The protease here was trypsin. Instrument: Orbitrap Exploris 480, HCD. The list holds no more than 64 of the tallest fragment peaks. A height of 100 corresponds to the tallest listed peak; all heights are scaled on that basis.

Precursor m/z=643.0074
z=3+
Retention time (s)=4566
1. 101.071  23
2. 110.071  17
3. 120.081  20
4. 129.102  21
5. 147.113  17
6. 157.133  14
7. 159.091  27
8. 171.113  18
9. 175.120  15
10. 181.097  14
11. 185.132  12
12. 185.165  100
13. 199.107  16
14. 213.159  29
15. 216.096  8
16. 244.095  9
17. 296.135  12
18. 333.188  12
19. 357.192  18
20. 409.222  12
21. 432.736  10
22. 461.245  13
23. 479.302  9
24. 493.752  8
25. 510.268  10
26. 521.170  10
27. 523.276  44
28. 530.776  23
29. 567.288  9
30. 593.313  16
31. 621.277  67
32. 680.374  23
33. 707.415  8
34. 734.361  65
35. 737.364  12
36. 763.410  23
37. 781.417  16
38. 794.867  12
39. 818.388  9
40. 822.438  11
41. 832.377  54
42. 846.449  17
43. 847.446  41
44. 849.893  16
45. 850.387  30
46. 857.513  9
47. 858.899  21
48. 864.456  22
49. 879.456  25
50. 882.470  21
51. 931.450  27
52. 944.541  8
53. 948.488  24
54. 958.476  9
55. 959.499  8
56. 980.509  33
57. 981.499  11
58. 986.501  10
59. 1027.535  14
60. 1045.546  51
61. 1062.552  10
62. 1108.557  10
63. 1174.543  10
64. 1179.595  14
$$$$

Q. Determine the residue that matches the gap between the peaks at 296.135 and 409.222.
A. Difference 113.087, in line with leucine or isoleucine (L/I) (residue mass 113.084).

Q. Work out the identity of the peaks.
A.
m/z 175.120: y1 +R
m/z 333.188: y3 +GT
m/z 461.245: y4 +Q
m/z 621.277: y5 +C[Carbamidomethyl]
m/z 734.361: y6 +I
m/z 847.446: y7 +L
m/z 948.488: y8 +T
m/z 1045.546: y9 +P
m/z 523.276: y9^2+
m/z 296.135: b3 +TGH
m/z 409.222: b4 +L
m/z 510.268: b5 +T
m/z 567.288: b6 +G
m/z 680.374: b7 +L
m/z 781.417: b8 +T
m/z 882.470: b9 +T
m/z 1027.535: y9-18
m/z 763.410: b8-18
m/z 864.456: b9-18
m/z 432.736: b9-18^2+
m/z 1062.552: b11-18
m/z 171.113: int(GL)
m/z 181.097: int(TP-18)
m/z 199.107: int(TP)
m/z 101.071: imm Q
m/z 110.071: imm H

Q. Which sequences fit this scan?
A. TGHLTGLTTPTLIC[Carbamidomethyl]QGTR
Estimated confidence: 99%
Further peaks fit a co-eluting peptide: VIQDFM[Oxidation]AQTGDVEFGKK [z=3] - y1 147.113, b2 213.159, y7 822.438, y8 879.456, y9 980.509, y10 1108.557, y11 1179.595